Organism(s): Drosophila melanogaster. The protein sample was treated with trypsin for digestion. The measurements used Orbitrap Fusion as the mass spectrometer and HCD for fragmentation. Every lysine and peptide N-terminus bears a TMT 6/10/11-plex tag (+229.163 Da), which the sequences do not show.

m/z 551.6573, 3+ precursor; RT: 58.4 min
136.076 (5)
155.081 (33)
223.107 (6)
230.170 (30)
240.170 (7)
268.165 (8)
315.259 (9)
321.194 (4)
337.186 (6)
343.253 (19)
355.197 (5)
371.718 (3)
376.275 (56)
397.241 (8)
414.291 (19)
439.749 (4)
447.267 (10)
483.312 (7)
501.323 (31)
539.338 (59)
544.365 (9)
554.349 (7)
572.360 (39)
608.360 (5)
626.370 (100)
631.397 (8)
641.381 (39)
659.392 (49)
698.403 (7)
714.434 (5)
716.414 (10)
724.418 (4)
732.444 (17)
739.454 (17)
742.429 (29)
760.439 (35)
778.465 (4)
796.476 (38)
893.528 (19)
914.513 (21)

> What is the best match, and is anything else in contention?
IASASTPGLSYK
Confidence in the match: 0.99

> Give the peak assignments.
136.076 = Imm-Y, 155.081 = internal-PG, 230.170 = tag ion, 268.165 = internal-PGL, 315.259 = a1, 343.253 = b1, 355.197 = internal-PGLS, 376.275 = y1, 414.291 = b2, 447.267 = y6^2, 483.312 = b3-H2O, 501.323 = b3, 539.338 = y2, 544.365 = a4, 554.349 = b4-H2O, 572.360 = b4, 608.360 = y3-H2O, 626.370 = y3, 631.397 = a5, 641.381 = b5-H2O, 659.392 = b5, 732.444 = a6, 739.454 = y4, 742.429 = b6-H2O, 760.439 = b6, 778.465 = y5-H2O, 796.476 = y5, 893.528 = y6, 914.513 = b8

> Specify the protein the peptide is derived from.
Trifunctional purine biosynthetic protein adenosine-3 (Gart, P00967), residues 434 to 445; number of other genes with the same peptide: 1.